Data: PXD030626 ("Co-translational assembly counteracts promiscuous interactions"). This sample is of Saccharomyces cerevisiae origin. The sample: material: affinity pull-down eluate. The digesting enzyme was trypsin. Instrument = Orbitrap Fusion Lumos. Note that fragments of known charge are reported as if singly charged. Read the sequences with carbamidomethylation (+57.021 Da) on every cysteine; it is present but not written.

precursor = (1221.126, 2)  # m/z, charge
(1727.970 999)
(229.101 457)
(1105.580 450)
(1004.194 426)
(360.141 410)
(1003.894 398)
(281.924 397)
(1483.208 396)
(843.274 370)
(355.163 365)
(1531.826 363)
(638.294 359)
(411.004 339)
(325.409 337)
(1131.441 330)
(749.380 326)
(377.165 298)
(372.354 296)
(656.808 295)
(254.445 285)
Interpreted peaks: 1105.580 (y10+), 1531.826 (y14+), 1727.970 (y16+), 229.101 (b2+), 360.141 (b3+), 355.163 (int PAGE)
Hits: {"PMMPAGEPVLEAIFEVDANGILK": 0.60}